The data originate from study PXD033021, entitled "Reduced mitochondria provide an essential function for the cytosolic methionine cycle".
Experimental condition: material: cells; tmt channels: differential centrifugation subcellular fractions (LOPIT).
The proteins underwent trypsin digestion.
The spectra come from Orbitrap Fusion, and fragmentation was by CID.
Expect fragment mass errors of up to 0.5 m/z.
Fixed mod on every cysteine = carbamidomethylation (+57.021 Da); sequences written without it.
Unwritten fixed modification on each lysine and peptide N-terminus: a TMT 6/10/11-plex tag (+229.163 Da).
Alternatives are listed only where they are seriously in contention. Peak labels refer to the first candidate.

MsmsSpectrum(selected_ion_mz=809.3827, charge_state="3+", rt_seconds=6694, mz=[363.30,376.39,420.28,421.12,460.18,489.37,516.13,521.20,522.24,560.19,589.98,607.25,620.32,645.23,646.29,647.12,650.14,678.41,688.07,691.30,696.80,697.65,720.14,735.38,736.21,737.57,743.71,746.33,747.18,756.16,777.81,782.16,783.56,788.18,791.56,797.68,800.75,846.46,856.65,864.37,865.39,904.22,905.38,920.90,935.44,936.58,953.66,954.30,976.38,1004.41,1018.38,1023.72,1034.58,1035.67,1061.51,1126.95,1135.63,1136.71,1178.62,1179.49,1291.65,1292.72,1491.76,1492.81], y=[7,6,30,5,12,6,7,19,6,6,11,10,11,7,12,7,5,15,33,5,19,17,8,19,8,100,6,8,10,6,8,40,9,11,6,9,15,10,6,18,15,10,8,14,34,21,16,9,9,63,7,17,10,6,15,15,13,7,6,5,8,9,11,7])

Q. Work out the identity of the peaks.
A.
  363.30 y3+
  420.28 y4+
  521.20 y5+
  620.32 y6+
  735.38 y7+
  864.37 y8+
  935.44 y9+
  1034.58 y10+
  1135.63 y11+
  560.19 b3+
  976.38 b7+
  1178.62 b9+
  589.98 b9++
  1291.65 b10+
  646.29 b10++
  696.80 b11++
  1491.76 b12+
  746.33 b12++
  782.16 b13++
  904.22 b15++
  953.66 b16++
  1004.41 b17++
  1126.95 b20++
  688.07 b11-H2O++
  737.57 b12-H2O++
  1023.72 b18-H2O++
  846.46 b14++ or y8-H2O+
  421.12 y4+ M+1
  522.24 y5+ M+1
  736.21 y7+ M+1
  936.58 y9+ M+1
  1035.67 y10+ M+1
  1136.71 y11+ M+1
  1179.49 b9+ M+1
  1492.81 b12+ M+1

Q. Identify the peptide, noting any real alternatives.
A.
  CGLCGQASDITVAEDVTGGMR [high]

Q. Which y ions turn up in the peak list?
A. y3, y4, y5, y6, y7, y8, y9, y10 and y11.